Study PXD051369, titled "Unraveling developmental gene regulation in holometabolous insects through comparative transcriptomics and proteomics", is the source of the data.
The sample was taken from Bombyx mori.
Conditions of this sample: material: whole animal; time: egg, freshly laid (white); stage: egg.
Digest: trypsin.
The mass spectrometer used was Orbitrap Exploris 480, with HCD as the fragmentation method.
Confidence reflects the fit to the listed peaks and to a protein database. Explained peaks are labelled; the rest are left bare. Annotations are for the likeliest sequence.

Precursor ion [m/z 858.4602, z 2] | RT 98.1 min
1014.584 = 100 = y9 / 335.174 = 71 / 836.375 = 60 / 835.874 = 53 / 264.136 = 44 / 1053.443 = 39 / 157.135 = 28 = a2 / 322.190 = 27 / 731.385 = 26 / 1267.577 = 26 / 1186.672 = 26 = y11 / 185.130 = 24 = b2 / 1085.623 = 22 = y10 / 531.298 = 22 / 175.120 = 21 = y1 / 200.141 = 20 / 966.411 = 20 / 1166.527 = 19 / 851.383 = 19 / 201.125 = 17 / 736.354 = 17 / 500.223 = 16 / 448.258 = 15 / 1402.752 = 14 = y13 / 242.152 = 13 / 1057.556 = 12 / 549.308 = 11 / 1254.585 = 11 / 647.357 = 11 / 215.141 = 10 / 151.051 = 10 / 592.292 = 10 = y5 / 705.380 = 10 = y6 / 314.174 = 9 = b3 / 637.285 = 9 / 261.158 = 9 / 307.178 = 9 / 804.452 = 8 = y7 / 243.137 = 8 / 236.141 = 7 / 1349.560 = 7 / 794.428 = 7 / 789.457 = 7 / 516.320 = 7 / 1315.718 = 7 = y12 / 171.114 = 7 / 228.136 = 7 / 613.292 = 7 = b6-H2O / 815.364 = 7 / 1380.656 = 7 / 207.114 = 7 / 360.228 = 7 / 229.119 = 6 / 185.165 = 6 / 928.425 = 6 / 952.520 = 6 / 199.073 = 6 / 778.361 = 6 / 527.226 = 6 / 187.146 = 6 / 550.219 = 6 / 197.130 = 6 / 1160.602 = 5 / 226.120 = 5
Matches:
1. ALESETAPIVIMATNR 99%
Modified residues: none
Formula: C73H126N20O25S
Calculated mass: 1714.8924 Da
Precursor error: +7.8 ppm
Cleavages seen: 10 of 15
From protein: RuvB-like helicase (A0A8R2AI03)
Position in protein: 314-329
Organism: Bombyx mori